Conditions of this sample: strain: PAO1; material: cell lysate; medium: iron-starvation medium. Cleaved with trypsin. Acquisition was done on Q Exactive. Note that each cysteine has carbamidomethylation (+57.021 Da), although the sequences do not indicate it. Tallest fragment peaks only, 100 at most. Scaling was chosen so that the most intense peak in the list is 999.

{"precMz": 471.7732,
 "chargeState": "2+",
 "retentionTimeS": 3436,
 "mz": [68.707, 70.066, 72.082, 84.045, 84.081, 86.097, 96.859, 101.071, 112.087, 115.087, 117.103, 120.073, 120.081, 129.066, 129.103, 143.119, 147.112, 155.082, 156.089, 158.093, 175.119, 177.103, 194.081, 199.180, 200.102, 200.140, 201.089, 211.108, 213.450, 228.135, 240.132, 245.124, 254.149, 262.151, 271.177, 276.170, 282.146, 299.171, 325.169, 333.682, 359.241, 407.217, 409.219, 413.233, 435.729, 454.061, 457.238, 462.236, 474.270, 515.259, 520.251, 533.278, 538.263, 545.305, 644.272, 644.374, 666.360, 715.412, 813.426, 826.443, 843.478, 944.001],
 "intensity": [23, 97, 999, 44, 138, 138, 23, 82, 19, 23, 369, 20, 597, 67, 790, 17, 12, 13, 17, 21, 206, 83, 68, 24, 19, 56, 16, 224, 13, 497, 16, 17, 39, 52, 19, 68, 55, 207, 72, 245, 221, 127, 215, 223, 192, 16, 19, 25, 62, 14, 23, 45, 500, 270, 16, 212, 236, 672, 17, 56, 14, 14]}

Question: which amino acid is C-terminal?
R, that is, arginine.

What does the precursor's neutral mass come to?
Using (m/z − 1.00728) × 2, the mass is 941.532 Da.

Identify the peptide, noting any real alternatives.
1. VQAVADALR (prob. 0.99)

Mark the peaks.
immonium V at 72.082 | immonium Q-NH3 at 84.045 | immonium L/I at 86.097 | immonium Q at 101.071 | immonium R-NH3 at 112.087 | y1-NH3 at 158.093 | y1 at 175.119 | int(QA) at 200.102 | a2 at 200.140 | b2-NH3 at 211.108 | b2 at 228.135 | a3 at 271.177 | b3-NH3 at 282.146 | b3 at 299.171 | y3 at 359.241 | y8-H2O^2+ at 413.233 | y4-NH3 at 457.238 | y4 at 474.270 | y5 at 545.305 | y6 at 644.374 | y7 at 715.412 | y8-NH3 at 826.443
Further peaks fit a co-eluting peptide: AGFKEFSR, 2+, precursor 471.25. Ions: b2 at 129.066 | y2 at 262.151 | y3 at 409.219 | y4 at 538.263 | y5 at 666.360 | y6 at 813.426